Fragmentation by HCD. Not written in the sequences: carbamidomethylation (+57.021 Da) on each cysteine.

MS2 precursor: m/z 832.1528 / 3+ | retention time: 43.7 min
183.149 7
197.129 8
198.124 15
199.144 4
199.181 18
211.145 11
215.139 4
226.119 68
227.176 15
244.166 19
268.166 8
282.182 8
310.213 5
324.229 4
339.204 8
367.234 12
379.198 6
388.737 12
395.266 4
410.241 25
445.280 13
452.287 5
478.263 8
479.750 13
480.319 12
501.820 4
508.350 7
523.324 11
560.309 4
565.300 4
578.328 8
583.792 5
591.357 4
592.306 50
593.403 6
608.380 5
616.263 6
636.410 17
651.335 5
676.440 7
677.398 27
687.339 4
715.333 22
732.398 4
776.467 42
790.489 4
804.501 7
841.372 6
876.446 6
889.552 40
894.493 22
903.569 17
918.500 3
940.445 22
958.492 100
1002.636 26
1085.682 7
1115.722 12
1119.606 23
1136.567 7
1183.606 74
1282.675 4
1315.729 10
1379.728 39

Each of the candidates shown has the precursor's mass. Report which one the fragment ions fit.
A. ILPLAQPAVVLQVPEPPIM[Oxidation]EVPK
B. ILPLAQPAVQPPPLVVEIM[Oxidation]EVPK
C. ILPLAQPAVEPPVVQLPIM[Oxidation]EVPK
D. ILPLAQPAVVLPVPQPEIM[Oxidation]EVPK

Candidate D: ILPLAQPAVVLPVPQPEIM[Oxidation]EVPK.

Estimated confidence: high, 99%
Peak assignments:
958.49 → y8
1183.61 → y10
226.12 → internal-QP
592.31 → y10^2
1379.73 → y12
1002.64 → b10
410.24 → internal-PLAQ
1119.61 → y10-CH4SO
894.49 → y8-CH4SO
715.33 → internal-PEIM[Oxidation]EV
244.17 → y2
199.18 → a2
636.41 → b6
903.57 → b9
198.12 → internal-QP-CO
227.18 → b2
479.75 → y8^2
1115.72 → b11
480.32 → internal-PAVVL
367.23 → internal-PAVV
211.15 → internal-LP
1315.73 → y12-CH4SO
282.18 → internal-PLA
197.13 → internal-PV
268.17 → internal-PAV
578.33 → internal-PLAQPA
508.35 → b5
804.50 → b8
183.15 → internal-LP-CO
616.26 → internal-PEIM[Oxidation]E
583.79 → y10-NH3^2
310.21 → internal-VLP
565.30 → internal-PQPEI
395.27 → internal-LPLA
732.40 → y6
1282.68 → y11
324.23 → b3
199.14 → internal-VV
560.31 → y10-CH4SO^2